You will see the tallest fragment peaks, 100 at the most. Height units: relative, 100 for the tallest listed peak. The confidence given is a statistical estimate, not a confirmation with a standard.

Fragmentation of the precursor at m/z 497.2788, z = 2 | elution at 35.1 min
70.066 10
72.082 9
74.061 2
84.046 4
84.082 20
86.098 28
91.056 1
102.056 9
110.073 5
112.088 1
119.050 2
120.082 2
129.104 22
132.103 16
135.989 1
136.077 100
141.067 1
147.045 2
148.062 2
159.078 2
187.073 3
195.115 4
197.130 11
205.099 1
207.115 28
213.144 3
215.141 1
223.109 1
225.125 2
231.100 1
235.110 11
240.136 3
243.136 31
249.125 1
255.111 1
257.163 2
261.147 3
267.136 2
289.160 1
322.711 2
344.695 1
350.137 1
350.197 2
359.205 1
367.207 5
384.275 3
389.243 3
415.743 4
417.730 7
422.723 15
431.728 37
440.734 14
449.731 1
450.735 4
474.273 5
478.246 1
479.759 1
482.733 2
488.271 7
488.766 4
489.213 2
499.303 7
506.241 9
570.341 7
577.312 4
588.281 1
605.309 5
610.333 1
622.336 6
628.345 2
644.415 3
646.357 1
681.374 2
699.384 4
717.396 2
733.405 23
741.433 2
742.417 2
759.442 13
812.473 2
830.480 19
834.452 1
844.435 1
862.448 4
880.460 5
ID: YADRVKEL - 0.99
Mods: none | Calculated monoisotopic mass: 992.5291 Da | Error: +14.0 ppm | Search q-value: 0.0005 | Observed mass: 992.543 Da | Residues whose order the peaks leave open: none
Fragment matches: 72.082 = Imm-V | 84.046 = Imm-E-H2O | 84.082 = Imm-K-NH3 | 86.098 = Imm-L/I | 102.056 = Imm-E | 112.088 = Imm-R-NH3 | 132.103 = y1 | 136.077 = Imm-Y | 159.078 = internal-AD-CO | 187.073 = internal-AD | 207.115 = a2 | 235.110 = b2 | 243.136 = y2-H2O | 261.147 = y2 | 322.711 = y5++ | 350.137 = b3 | 367.207 = b6++ | 384.275 = internal-RVK | 389.243 = y3 | 415.743 = y7++ | 422.723 = b7-H2O++ | 431.728 = b7++ | 478.246 = a4 | 488.271 = precursor-H2O++ | 488.766 = precursor-NH3++ | 489.213 = b4-NH3 | 499.303 = internal-DRVK | 506.241 = b4 | 577.312 = a5 | 588.281 = b5-NH3 | 605.309 = b5 | 644.415 = y5 | 733.405 = b6 | 741.433 = y6-H2O | 742.417 = y6-NH3 | 759.442 = y6 | 812.473 = y7-H2O | 830.480 = y7 | 834.452 = a7 | 844.435 = b7-H2O | 862.448 = b7

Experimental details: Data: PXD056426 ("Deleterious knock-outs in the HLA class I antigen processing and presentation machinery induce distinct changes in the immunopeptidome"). Sample organism: Homo sapiens. Recorded for this sample: strain: HAP1; material: cultured cells; extract: HLA class I immunopeptides (W6/32 immunoprecipitation). Sample preparation did not include digestion with a protease. MS2 spectra: HCD, acquired on Q Exactive HF.